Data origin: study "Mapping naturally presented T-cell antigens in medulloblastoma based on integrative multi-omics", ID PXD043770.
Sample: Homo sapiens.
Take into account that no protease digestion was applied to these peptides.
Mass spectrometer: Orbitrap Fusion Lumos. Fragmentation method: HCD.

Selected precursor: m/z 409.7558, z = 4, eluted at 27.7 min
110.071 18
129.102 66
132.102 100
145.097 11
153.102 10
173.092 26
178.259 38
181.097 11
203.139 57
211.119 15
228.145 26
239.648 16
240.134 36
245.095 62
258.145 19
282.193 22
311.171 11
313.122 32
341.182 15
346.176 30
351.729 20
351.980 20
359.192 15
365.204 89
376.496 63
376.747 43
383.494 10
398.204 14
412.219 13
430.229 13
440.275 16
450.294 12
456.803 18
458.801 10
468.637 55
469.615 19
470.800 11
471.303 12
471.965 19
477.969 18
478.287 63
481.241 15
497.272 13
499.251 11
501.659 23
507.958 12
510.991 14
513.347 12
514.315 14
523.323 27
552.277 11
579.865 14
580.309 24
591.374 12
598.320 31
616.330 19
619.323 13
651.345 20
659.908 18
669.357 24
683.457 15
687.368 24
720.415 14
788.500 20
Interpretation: ARHLIEKSVRKIVS, 0.99
Calculated mass: 1634.9944 Da | Precursor mass error: -0.2 ppm | Bond coverage: 9 of 13 | From protein: Legumain (LGMN, Q99538) | Residues: 341-354 | Taxon: Homo sapiens
Peak assignments:
110.071 18 H immonium
129.102 66 unknown
132.102 100 unknown
145.097 11 unknown
153.102 10 unknown
173.092 26 unknown
178.259 38 unknown
181.097 11 unknown
203.139 57 unknown
211.119 15 b2-NH3
228.145 26 b2
239.648 16 b4++
240.134 36 unknown
245.095 62 unknown
258.145 19 unknown
282.193 22 unknown
311.171 11 unknown
313.122 32 unknown
341.182 15 unknown
346.176 30 unknown
351.729 20 unknown
351.980 20 unknown
359.192 15 unknown
365.204 89 b3
376.496 63 unknown
376.747 43 unknown
383.494 10 unknown
398.204 14 unknown
412.219 13 unknown
430.229 13 unknown
440.275 16 b11+++
450.294 12 a4
456.803 18 unknown
458.801 10 y8++
468.637 55 unknown
469.615 19 unknown
470.800 11 unknown
471.303 12 int(KSVR)
471.965 19 unknown
477.969 18 b12+++
478.287 63 b4
481.241 15 unknown
497.272 13 unknown
499.251 11 unknown
501.659 23 unknown
507.958 12 unknown
510.991 14 b13+++
513.347 12 unknown
514.315 14 y9-H2O++
523.323 27 y9++
552.277 11 unknown
579.865 14 y10++
580.309 24 unknown
591.374 12 b5
598.320 31 unknown
616.330 19 unknown
619.323 13 unknown
651.345 20 unknown
659.908 18 b11++
669.357 24 unknown
683.457 15 y6-H2O
687.368 24 unknown
720.415 14 b6
788.500 20 y7